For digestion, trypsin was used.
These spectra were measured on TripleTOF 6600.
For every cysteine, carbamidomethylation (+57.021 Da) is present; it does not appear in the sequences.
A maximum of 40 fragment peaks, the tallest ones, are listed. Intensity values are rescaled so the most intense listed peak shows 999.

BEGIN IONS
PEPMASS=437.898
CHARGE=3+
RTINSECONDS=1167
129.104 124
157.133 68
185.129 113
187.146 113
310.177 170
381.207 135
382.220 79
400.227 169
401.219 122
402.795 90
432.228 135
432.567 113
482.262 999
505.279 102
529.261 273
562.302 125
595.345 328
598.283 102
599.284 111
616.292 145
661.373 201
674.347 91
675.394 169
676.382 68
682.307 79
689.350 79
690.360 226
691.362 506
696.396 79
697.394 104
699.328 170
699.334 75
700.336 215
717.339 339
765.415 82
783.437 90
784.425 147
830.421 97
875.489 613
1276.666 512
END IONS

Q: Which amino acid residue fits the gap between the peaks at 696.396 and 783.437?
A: The two peaks differ by 87.041; this matches serine (S), residue mass 87.032.

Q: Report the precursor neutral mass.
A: Take the m/z, subtract 1.00728, multiply what remains by 3, and you get 1310.672 Da.

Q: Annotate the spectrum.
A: 482.262 is y4; 717.339 is b7; 595.345 is y5; 529.261 is b5; 310.177 is y2; 699.328 is b7-H2O; 400.227 is b4; 616.292 is b6; 381.207 is y3; 432.228 is precursor-NH3 3+; 129.104 is y1-H2O; 598.283 is b6-H2O; 830.421 is b8; 783.437 is y7; 765.415 is y7-H2O; 696.396 is y6; 689.350 is a7

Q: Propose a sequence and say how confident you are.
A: KEAAESTLTAYK [confident, 99%]

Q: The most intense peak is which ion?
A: At m/z 482.262 the ion is y4, which denotes the last 4 residues (TAYK), charge 1+.

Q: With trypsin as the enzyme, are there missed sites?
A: Yes, 1: after K1.

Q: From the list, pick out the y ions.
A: y2, y3, y4, y5, y6 and y7.

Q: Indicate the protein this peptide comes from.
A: 14-3-3-like protein (CEY00_Acc11668, A0A2R6R2U7), residues 150 to 161 (other genes whose proteins hold it: 2).